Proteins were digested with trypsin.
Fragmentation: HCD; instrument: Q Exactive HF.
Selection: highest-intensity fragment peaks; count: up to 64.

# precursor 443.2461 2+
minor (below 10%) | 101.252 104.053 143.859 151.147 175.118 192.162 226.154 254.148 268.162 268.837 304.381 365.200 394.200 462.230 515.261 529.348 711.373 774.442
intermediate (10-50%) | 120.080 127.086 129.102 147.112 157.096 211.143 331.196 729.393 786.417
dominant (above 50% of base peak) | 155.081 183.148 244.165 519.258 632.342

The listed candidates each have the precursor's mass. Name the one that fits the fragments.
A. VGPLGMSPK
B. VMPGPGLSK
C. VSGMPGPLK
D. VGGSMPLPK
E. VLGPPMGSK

A, VGPLGMSPK. In terms of matched b and y ions, the counts are 10 for A, 2 for B, 2 for C, 6 for D and 3 for E.

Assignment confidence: 0.99
Annotated peaks: y(1) +K at 147.112, y(2) +P at 244.165, y(3) +S at 331.196, y(5) +GM at 519.258, y(6) +L at 632.342, y(7) +P at 729.393, y(7)++ at 365.200, y(8) +G at 786.417, b(2) +VG at 157.096, b(3) +P at 254.148, a(2) at 129.102, a(3) at 226.154, GP-CO internal at 127.086, GP internal at 155.081, PL-CO internal at 183.148, PL internal at 211.143, GPL internal at 268.162, imm M at 104.053